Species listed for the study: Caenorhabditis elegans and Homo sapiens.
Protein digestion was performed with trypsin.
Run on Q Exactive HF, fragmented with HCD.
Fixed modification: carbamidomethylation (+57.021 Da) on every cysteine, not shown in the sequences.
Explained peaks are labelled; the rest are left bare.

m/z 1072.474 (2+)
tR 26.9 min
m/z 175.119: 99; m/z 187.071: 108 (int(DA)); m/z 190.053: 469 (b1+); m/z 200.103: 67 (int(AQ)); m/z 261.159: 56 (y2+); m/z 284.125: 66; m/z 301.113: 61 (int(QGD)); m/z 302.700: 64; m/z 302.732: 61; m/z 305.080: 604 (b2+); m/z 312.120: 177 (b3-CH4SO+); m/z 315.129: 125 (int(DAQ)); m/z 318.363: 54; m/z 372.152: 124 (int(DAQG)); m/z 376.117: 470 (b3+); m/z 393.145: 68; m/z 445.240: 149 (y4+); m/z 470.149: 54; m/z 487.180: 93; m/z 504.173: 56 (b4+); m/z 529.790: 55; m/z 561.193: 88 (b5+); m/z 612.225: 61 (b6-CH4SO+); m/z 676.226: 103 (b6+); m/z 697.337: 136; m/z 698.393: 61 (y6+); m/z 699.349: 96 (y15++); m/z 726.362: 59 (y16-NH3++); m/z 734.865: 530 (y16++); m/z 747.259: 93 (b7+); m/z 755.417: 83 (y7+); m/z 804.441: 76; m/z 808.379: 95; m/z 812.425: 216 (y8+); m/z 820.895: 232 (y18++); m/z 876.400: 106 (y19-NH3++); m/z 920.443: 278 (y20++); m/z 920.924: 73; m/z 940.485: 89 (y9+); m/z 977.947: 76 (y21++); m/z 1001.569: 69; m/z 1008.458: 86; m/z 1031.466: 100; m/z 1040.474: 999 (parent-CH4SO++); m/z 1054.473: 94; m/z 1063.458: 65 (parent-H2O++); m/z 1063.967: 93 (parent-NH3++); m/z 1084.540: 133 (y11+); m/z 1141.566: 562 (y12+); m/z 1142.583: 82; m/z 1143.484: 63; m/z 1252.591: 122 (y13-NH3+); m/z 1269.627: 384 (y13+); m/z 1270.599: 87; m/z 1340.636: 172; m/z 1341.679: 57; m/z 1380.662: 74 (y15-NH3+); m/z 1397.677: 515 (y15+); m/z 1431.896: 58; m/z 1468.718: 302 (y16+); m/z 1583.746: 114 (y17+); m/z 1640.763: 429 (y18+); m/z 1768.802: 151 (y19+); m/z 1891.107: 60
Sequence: (ac)-M(ox)DAQGDAGAQGGSQGGPRPSNK [99%]
PTMs: acetylation on the N-terminus and oxidation on M1 | Molecular formula: C83H134N30O35S | Monoisotopic mass: 2142.9349 Da | Order taken from the database: G8-A9, G12-S13, P17-R18, P19-S20, N21-K22